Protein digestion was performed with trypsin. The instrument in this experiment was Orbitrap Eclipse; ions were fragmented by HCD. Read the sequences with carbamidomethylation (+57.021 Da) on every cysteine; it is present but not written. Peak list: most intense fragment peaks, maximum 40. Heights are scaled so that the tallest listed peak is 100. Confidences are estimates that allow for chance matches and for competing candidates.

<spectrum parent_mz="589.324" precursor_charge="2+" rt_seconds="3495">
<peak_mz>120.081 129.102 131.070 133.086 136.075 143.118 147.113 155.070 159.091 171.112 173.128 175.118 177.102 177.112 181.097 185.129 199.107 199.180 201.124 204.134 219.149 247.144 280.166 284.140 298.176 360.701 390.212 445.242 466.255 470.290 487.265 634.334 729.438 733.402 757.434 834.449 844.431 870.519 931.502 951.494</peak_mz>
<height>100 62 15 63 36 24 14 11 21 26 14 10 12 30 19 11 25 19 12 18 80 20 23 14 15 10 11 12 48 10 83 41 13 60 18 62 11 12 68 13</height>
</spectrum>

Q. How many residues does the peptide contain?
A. Peptide length = 10 residues.

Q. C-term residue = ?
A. K (lysine).

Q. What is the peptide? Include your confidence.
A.
1. VFPTVFPWGK (99%)

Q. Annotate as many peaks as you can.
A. 120.08 [imm(F)], 129.10 [y1-H2O], 147.11 [y1], 159.09 [imm(W)], 171.11 [internal PT-CO], 173.13 [internal TV-CO], 181.10 [internal PT-H2O], 199.11 [internal PT], 201.12 [internal TV], 204.13 [y2], 219.15 [a2], 247.14 [b2], 280.17 [internal PTV-H2O], 284.14 [internal PW], 298.18 [internal PTV], 390.21 [y3], 445.24 [b4], 466.26 [y8 2+], 487.27 [y4], 634.33 [y5], 733.40 [y6], 834.45 [y7], 931.50 [y8]

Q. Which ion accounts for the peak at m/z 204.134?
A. mz=204.134; ion=y2; description=the last 2 residues (GK), charge 1+

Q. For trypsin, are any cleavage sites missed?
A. None present.

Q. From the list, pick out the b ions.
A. b2 and b4.